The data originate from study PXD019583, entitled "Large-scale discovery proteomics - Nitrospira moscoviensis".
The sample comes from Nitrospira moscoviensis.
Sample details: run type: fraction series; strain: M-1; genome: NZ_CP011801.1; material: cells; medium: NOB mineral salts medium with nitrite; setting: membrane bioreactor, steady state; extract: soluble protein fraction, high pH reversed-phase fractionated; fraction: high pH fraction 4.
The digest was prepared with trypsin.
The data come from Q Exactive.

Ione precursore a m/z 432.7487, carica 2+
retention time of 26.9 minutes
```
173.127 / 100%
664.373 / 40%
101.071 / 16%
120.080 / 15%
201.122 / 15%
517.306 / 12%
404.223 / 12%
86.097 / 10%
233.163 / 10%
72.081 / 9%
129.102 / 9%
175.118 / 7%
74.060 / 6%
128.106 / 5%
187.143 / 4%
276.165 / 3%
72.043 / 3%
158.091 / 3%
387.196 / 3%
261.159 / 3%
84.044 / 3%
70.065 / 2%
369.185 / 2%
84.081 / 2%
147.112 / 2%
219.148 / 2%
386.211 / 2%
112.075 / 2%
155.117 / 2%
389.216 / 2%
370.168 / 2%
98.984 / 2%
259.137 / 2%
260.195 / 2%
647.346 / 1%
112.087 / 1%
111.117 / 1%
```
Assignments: 175.118 is y1 | 276.165 is y2 | 404.223 is y3 | 517.306 is y4 | 664.373 is y5 | 201.122 is b2 | 158.091 is y1-NH3 | 259.137 is y2-NH3 | 386.211 is y3-H2O | 387.196 is y3-NH3 | 647.346 is y5-NH3 | 74.060 is a1 | 173.127 is a2 | 233.163 is internal FI-CO | 261.159 is internal FI | 389.216 is internal FIQ | 72.081 is Imm-V | 84.044 is Imm-Q-NH3 | 86.097 is Imm-L/I | 101.071 is Imm-Q | 112.087 is Imm-R-NH3 | 120.080 is Imm-F
Candidates, best first: {"TVFIQTR": "very strong"}
Elemental formula: C39H65N11O11 | Monoisotopic mass: 863.4865 Da | Matched intensity: 87% | Cleavages seen: 5 of 6